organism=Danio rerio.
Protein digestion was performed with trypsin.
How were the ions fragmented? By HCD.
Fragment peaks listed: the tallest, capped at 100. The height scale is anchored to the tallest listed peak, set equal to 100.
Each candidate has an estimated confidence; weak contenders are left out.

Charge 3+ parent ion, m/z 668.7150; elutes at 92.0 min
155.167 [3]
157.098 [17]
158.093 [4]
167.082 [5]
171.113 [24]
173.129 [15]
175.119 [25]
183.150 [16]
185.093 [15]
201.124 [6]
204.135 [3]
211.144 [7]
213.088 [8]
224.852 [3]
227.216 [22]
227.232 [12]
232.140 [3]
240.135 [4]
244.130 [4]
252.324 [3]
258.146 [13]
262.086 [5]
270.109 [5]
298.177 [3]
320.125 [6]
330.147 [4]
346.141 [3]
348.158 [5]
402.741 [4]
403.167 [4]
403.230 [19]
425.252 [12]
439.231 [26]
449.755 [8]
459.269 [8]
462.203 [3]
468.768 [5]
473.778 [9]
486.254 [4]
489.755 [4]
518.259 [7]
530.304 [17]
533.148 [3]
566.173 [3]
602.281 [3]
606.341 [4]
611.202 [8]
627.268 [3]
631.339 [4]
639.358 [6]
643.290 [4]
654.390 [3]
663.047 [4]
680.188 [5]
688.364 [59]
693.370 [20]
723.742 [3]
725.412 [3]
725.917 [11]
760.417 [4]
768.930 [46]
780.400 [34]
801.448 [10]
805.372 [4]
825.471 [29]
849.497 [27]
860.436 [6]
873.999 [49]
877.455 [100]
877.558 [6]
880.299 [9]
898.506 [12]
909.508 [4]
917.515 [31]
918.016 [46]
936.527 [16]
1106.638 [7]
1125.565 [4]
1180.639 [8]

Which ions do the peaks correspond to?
{"y1 +R": 175.119, "y3 +ID": 403.230, "y4 +D": 518.259, "y5 +I": 631.339, "y6 +G": 688.364, "y7 +L": 801.448, "y8 +P": 898.506, "y8^2": 449.755, "y11 +PAN": 1180.639, "y13^2 +LR": 725.412, "y14^2 +S": 768.930, "y15^2 +L": 825.471, "y16^2 +P": 873.999, "y17^2 +S": 917.515, "b2 +GI": 171.113, "b3 +S": 258.146, "b11": 1106.638, "y1-NH3": 158.093, "y14-NH3^2": 760.417, "b3-H2O": 240.135, "p-NH3^3": 663.047, "int SP-CO": 157.098, "int SP-H2O": 167.082, "int IS-CO": 173.129, "int PL-CO": 183.150, "int SP": 185.093, "int IS": 201.124, "int PL": 211.144, "int ISP": 298.177, "y17^2 13C": 918.016}

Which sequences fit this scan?
* GISPLSLRPANPLGIDIDR - 0.99